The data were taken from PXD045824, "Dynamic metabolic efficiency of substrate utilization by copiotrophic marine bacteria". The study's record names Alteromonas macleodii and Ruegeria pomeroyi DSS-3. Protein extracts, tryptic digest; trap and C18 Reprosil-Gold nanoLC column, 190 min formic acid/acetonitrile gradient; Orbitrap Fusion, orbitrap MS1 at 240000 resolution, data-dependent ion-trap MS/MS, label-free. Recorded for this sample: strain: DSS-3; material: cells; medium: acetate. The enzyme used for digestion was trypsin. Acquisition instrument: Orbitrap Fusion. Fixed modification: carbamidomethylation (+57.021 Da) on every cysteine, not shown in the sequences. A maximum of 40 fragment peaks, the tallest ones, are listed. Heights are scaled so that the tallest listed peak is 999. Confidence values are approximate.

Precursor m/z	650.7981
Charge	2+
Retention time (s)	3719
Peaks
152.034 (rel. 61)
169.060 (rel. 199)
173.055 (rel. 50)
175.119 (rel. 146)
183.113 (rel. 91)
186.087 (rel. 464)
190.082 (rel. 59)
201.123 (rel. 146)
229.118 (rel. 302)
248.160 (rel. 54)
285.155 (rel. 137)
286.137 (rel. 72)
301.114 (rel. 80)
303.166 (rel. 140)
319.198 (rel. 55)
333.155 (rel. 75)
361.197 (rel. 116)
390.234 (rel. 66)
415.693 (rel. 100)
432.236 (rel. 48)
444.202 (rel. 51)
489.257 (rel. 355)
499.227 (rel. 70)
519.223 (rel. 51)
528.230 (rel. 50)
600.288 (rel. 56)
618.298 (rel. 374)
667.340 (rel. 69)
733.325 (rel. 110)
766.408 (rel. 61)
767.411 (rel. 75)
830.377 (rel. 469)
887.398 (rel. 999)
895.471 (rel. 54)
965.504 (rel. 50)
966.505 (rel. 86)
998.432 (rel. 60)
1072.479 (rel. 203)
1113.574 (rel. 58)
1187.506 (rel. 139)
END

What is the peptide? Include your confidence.
LDGQGPDEGAWR (99%)

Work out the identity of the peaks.
175.12 y1+
361.20 y2+
432.24 y3+
489.26 y4+
618.30 y5+
733.33 y6+
830.38 y7+
415.69 y7++
887.40 y8+
444.20 y8++
1072.48 y10+
1187.51 y11+
229.12 b2+
286.14 b3+
600.29 y5-H2O+
998.43 y9-NH3+
499.23 y9-H2O++
528.23 y10-NH3++
201.12 a2+
173.06 int(DG)
301.11 int(DGQ)
Probable co-eluting peptide: GQFAQVNYAATK (2+), giving b2+ 186.09, y2+ 248.16, y3+ 319.20, b3+ 333.16, y4+ 390.23, y6+ 667.34, y7+ 766.41, y9+ 965.50